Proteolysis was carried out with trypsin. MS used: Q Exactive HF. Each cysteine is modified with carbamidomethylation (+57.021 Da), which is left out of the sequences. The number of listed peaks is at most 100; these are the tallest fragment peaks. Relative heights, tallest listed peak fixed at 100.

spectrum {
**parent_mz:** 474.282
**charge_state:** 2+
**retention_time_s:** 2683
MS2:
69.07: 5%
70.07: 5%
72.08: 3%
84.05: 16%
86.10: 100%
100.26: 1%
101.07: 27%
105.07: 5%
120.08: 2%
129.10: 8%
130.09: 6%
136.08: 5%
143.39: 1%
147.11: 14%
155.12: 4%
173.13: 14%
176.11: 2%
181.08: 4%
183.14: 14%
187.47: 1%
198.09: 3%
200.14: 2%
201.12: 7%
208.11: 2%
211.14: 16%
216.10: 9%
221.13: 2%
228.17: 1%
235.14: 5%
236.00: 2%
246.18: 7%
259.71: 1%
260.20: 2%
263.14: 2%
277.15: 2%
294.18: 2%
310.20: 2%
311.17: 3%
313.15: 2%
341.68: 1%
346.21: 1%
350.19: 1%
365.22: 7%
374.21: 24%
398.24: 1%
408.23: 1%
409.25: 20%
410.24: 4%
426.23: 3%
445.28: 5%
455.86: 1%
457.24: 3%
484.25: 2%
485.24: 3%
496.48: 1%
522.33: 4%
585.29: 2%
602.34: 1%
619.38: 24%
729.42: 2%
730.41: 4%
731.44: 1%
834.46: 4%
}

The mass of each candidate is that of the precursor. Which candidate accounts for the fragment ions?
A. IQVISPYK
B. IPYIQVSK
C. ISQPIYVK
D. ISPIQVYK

Choose C, ISQPIYVK.

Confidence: 99%
Explained peaks: 147.11 y1, 246.18 y2, 409.25 y3, 522.33 y4, 619.38 y5, 310.20 y5(2+), 834.46 y7, 201.12 b2, 426.23 b4, 130.09 y1-NH3, 228.17 y2-H2O, 730.41 y6-NH3, 311.17 b3-H2O, 408.23 b4-H2O, 173.13 a2, 398.24 a4, 198.09 int(SQ-H2O), 211.14 int(PI), 216.10 int(SQ), 235.14 int(YV-CO), 263.14 int(YV), 277.15 int(IY), 313.15 int(SQP), 374.21 int(PIY), 70.07 imm(P), 72.08 imm(V), 86.10 imm(L/I), 101.07 imm(Q), 136.08 imm(Y)